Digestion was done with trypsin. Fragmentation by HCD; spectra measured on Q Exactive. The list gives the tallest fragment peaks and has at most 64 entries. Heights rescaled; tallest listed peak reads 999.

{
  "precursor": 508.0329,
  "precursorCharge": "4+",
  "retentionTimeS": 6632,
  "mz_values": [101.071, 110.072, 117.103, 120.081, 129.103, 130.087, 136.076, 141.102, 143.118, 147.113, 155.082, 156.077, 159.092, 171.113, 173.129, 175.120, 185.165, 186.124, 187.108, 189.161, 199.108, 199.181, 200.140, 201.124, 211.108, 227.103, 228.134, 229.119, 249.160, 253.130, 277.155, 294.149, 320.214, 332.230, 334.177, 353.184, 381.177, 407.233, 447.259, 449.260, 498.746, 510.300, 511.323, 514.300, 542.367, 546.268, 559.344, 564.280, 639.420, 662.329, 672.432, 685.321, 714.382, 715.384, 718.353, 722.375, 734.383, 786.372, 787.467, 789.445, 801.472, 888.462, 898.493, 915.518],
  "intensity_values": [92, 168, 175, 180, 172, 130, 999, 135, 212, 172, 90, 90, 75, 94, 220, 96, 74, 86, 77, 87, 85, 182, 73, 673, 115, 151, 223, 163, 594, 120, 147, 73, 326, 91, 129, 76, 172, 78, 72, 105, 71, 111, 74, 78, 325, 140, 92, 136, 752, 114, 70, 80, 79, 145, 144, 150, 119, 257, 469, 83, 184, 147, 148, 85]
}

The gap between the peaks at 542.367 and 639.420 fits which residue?
The spacing of 97.053 matches proline (P), whose residue mass is 97.053.

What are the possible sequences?
YLGLPEHTVPGPEPPLK(+57.02)K
ID confidence: 90%

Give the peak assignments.
m/z 147.11: y1
m/z 332.23: y2
m/z 542.37: y4
m/z 639.42: y5
m/z 320.21: y5^2+
m/z 510.30: y9^2+
m/z 277.16: b2
m/z 334.18: b3
m/z 447.26: b4
m/z 129.10: y1-18
m/z 130.09: y1-17
m/z 249.16: a2
m/z 381.18: internal PGPE
m/z 564.28: internal PEHTV
m/z 110.07: H immonium
m/z 136.08: Y immonium

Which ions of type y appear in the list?
y1, y2, y4, y5 and y9.